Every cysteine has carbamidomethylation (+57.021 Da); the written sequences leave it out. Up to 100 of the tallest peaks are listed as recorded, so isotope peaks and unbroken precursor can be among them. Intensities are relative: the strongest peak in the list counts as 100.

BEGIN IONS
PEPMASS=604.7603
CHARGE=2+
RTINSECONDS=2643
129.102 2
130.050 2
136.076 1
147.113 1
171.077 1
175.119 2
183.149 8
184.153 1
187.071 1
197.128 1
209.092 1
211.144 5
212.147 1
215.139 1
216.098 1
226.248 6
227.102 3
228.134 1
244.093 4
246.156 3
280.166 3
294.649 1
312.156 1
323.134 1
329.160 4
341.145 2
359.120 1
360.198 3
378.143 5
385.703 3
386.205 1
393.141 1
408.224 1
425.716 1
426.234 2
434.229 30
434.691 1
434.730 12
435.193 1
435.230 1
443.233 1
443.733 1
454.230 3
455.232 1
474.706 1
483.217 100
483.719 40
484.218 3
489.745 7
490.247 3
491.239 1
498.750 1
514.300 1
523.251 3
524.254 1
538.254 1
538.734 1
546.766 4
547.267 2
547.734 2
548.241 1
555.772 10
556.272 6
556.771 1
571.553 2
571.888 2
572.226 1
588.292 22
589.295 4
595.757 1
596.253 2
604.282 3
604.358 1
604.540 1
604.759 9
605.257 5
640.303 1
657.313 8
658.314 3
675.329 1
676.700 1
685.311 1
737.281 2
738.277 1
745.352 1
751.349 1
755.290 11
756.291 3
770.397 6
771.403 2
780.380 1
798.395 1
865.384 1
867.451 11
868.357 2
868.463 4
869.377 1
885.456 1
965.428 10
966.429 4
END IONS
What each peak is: y1 (175.119) | y2 (246.156) | y3 (360.198) | y4 (491.239) | y5 (588.292) | y5^2 (294.649) | y6 (755.290) | y7^2 (434.691) | y8 (965.428) | y8^2 (483.217) | y9^2 (547.734) | b3 (244.093) | b4 (341.145) | b5 (454.230) | y6-H3PO4 (657.313) | y6-H2O (737.281) | y6-H3PO4^2 (329.160) | y7-H3PO4 (770.397) | y7-H3PO4^2 (385.703) | y8-H3PO4 (867.451) | y8-H3PO4^2 (434.229) | y8-NH3^2 (474.706) | y9-H3PO4^2 (498.750) | y9-H2O^2 (538.734) | b4-H2O (323.134) | b6-H3PO4 (523.251) | b8-H3PO4 (751.349) | b9-H3PO4 (865.384) | a3 (216.098) | a5 (426.234) | prec-H3PO4^2 (555.772) | prec-H2O^2 (595.757) | prec-NH3^2 (596.253) | prec^2 (604.759) | int. PI-CO (183.149) | int. GE (187.071) | int. EP-H2O (209.092) | int. PI (211.144) | int. EP (227.102) | int. PIS[Phospho] (378.143) | int. PI-CO isotope (184.153) | int. PI isotope (212.147) | y7-H3PO4^2 isotope (386.205) | y8-H3PO4^2 isotope (434.730) | y7^2 isotope (435.193) | y8-H3PO4^2 2nd isotope (435.230) | b5 isotope (455.232) | y8^2 isotope (483.719) | y8^2 2nd isotope (484.218) | b6-H3PO4 isotope (524.254) | y9^2 isotope (548.241) | prec-H3PO4^2 isotope (556.272) | prec-H3PO4^2 2nd isotope (556.771) | y5 isotope (589.295) | prec^2 isotope (605.257) | y6-H3PO4 isotope (658.314) | y6-H2O isotope (738.277) | y6 isotope (756.291) | y7-H3PO4 isotope (771.403) | y8 isotope (966.429)
Rank 1: GGEPIS[Phospho]PMNAR, 99%
Monoisotopic mass: 1207.5057 Da; Error: +0.3 ppm; Measured neutral mass: 1207.506 Da; Order not shown by the fragments: none

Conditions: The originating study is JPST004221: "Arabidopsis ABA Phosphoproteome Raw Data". Sampled organism(s): Arabidopsis thaliana. Conditions of this sample: strain: Col-0; genotype: wild type; material: root; treatment: abscisic acid (ABA); dose: 50 µM; time: 0 min; extract: phosphopeptide enrichment (HAMMOC). The digest was prepared with trypsin. Note that the data were acquired on Q Exactive with HCD fragmentation.